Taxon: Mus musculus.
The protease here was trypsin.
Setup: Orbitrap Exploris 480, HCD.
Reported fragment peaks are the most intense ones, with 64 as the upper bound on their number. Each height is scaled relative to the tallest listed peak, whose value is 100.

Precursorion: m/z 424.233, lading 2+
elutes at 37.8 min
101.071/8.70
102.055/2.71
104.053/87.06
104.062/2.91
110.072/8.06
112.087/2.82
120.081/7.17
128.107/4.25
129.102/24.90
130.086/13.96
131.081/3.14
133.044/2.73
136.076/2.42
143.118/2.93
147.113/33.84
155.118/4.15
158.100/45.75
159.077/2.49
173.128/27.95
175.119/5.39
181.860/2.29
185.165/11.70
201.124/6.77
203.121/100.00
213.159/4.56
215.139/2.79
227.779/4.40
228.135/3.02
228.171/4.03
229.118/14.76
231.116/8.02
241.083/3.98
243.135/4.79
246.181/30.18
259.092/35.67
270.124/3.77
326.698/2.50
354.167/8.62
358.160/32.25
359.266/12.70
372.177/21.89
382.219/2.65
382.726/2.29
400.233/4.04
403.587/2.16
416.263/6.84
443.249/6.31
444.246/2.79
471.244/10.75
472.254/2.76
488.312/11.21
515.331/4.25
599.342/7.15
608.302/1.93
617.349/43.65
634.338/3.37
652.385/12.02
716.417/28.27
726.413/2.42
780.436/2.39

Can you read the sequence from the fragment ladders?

Precursor (2+) at m/z 424.233: neutral mass 846.451 Da.

y series from the C-terminal end, starting value H2O + H+ (19.018):
y1 147.113: +128.095 = K
y2 246.181: +99.068 = V
y3 359.266: +113.085 = L/I
y4 488.312: +129.046 = E
y5 617.349: +129.037 = E
y6 716.417: +99.068 = V
Intact peptide (MH+) less the final y ion: 131.04 = M

The match is the peptide MVEEIVK. Its calculated mass is 846.452 Da. Note that the steps do not separate L from I.

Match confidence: near certain, 99%
What each peak is: 102.06 (imm E), 104.05 (imm M), 129.10 (y1-H2O), 130.09 (y1-NH3), 147.11 (y1), 185.17 (internal IV-CO), 201.12 (internal VE-CO), 203.12 (a2), 213.16 (internal IV), 215.14 (internal EI-CO), 228.17 (y2-H2O), 229.12 (internal VE), 231.12 (b2), 241.08 (internal EE-H2O), 243.14 (internal EI), 246.18 (y2), 259.09 (internal EE), 354.17 (internal EEI-H2O), 358.16 (internal VEE), 359.27 (y3), 372.18 (internal EEI), 471.24 (internal VEEI), 488.31 (y4), 599.34 (y5-H2O), 617.35 (y5), 716.42 (y6)